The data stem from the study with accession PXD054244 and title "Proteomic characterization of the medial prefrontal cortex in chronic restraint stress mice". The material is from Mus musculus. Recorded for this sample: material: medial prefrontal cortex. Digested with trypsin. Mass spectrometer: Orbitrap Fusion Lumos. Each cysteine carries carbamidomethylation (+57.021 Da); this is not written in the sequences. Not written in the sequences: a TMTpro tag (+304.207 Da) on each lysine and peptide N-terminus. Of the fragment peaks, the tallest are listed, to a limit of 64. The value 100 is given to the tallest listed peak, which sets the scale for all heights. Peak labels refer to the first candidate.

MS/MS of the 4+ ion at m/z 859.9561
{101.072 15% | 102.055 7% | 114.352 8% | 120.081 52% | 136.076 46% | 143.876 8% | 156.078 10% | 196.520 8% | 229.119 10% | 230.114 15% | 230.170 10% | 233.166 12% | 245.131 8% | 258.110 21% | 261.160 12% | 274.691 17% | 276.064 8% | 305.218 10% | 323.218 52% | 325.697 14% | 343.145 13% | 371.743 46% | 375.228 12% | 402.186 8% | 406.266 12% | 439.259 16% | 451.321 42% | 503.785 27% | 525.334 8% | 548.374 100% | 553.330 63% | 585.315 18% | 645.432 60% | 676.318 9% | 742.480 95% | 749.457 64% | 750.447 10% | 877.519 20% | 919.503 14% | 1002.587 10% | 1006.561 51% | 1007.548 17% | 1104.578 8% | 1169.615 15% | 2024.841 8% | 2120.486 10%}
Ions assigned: 451.321 = y1, 548.374 = y2, 274.691 = y2²⁺, 645.432 = y3, 323.218 = y3²⁺, 742.480 = y4, 371.743 = y4²⁺, 406.266 = b1, 553.330 = b2, 749.457 = b4, 877.519 = b5, 1006.561 = b6, 1169.615 = b7, 525.334 = a2, 230.114 = int. TQ, 233.166 = int. FL-CO, 245.131 = int. FP, 258.110 = int. QE, 261.160 = int. FL, 276.064 = int. DC, 101.072 = imm Q, 102.055 = imm E, 120.081 = imm F, 136.076 = imm Y, 305.218 = tag ion
Possible identities:
1. TFPVQEYFLEDCIQMTQFIPPPK (prob. 0.90)
Formula: C148[13C]14H244N30[15N]4O43S2; Monoisotopic mass: 3435.7744 Da; Precursor mass error: +6.1 ppm; Share of listed intensity explained: 77%; Backbone bonds with an ion: 10 of 22; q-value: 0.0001; Source protein: ATP-dependent RNA helicase A (Dhx9, O70133); Order not fixed by the main ion series: P3-V4, F8-I19